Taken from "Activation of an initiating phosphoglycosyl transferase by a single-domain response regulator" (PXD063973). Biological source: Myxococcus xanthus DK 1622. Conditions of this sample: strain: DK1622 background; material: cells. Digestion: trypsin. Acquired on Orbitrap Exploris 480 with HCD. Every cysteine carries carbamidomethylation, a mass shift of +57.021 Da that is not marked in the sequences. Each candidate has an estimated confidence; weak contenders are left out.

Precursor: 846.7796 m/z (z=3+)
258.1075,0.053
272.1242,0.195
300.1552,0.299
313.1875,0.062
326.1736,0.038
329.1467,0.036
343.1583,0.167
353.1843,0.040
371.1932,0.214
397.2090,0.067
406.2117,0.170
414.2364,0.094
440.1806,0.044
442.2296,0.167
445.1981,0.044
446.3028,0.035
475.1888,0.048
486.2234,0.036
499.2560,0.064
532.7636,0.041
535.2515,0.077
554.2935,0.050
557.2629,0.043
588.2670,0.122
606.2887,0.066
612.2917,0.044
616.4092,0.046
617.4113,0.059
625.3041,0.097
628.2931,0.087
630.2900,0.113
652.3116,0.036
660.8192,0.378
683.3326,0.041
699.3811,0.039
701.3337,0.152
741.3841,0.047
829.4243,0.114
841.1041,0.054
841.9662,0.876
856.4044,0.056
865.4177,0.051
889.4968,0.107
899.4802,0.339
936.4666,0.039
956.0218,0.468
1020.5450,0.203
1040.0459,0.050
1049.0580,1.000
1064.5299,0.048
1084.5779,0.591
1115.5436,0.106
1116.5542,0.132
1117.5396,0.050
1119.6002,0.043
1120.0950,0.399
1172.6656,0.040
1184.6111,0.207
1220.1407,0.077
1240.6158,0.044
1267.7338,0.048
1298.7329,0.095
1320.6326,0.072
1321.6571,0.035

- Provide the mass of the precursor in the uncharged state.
  Mass (neutral) 2537.317 Da, computed as (m/z − 1.00728) × 3.

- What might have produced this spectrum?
  VAEAAGELDPMRPAGALGSEGLSLVK (near certain)

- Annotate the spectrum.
  - 258.1075: internal AGE
- 272.1242: internal AEA
- 300.1552: b3
- 313.1875: internal AGAL
- 326.1736: internal LDP
- 329.1467: internal EAAG
- 353.1843: b4-H2O
- 371.1932: b4
- 414.2364: a5
- 442.2296: b5
- 446.3028: y4
- 499.2560: b6
- 612.2917: b12-NH3++
- 616.4092: y6
- 628.2931: b7
- 660.8192: b13-NH3++
- 741.3841: b8
- 841.1041: parent-NH3+++
- 841.9662: y17++
- 856.4044: b9
- 889.4968: y9
- 899.4802: y18++
- 956.0218: y19++
- 1020.5450: y20++
- 1040.0459: y21-H2O++
- 1049.0580: y21++
- 1084.5779: y22++
- 1120.0950: y23++
- 1184.6111: y24++
- 1220.1407: y25++
- 1240.6158: b12
- 1298.7329: y14
- 1320.6326: b13-NH3

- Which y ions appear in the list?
  y4, y6, y9, y14, y17, y18, y19, y20, y21, y22, y23, y24 and y25.

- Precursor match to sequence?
  Calculated m/z: 846.7793; error: +0.4 ppm.